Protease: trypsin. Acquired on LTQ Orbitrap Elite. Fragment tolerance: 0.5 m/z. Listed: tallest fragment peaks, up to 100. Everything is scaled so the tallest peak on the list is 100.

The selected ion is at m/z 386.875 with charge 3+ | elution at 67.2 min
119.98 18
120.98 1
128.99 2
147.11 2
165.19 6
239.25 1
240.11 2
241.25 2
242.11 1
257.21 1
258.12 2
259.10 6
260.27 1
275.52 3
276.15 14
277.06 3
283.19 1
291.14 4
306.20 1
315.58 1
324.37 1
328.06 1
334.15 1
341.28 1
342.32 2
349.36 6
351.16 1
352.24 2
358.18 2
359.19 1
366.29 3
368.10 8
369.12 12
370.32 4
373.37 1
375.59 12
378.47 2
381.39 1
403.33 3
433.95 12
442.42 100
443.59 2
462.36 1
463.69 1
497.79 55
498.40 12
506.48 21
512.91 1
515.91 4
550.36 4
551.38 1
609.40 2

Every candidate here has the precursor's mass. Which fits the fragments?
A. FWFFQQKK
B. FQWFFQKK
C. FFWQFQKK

Select B (FQWFFQKK).

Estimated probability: 0.99
Peak labels: y3 at 403.33, y4 at 550.36, y5++ at 349.36, y6++ at 442.42, y7++ at 506.48, b2 at 276.15, b4 at 609.40, b2-NH3 at 259.10, b6-H2O++ or y6-NH3++ at 433.95, b7-H2O++ or y7-NH3++ at 497.79, y4 isotope at 551.38